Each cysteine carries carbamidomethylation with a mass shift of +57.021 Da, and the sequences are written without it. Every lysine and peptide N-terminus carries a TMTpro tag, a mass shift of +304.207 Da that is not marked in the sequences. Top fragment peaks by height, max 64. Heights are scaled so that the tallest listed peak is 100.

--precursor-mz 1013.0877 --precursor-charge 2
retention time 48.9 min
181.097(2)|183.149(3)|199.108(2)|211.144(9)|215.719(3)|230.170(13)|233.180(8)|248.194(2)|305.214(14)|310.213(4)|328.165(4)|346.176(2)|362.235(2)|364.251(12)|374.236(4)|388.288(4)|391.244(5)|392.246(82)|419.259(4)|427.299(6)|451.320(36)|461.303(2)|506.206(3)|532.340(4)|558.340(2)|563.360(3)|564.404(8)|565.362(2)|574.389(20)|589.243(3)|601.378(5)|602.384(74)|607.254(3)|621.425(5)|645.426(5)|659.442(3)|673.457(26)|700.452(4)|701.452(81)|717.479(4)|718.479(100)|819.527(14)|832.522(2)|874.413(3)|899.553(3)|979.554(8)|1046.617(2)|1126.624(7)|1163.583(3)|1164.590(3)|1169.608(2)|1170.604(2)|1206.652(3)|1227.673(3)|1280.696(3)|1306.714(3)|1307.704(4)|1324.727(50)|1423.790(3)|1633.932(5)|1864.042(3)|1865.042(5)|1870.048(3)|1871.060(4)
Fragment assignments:
451.32,y1
564.40,y2
621.43,y3
718.48,y4
819.53,y5
979.55,y6
1126.62,y7
1227.67,y8
1324.73,y9
1423.79,y10
1633.93,y12
392.25,b1
602.38,b3
701.45,b4
899.55,b6
1046.62,b7
1206.65,b8
1307.70,b9
1306.71,y9-H2O
364.25,a1
461.30,a2
574.39,a3
673.46,a4
181.10,internal PT-H2O
183.15,internal PL-CO
199.11,internal PT
211.14,internal PL
310.21,internal PLV
328.17,internal PTF-H2O
346.18,internal PTF
506.21,internal PTFC
607.25,internal PTFCT
305.21,intact tag
Top candidate: SPLVPTFCTPGLK (confident)
Precursor mass error: -0.8 ppm | Intensity explained: 83% | Bonds covered: 11 of 12 | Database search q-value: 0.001 | Source protein: Spindle and kinetochore-associated protein 3 (SKA3, Q8IX90) | Peptide ends: one end was not made by the enzyme

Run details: Derived from Homo sapiens. Conditions of this sample: material: cells; health: childhood B cell precursor acute lymphoblastic leukemia; extract: soluble protein after heat treatment; fraction: 56. enzyme=trypsin. The instrument was Q Exactive HF, and the fragmentation method was HCD.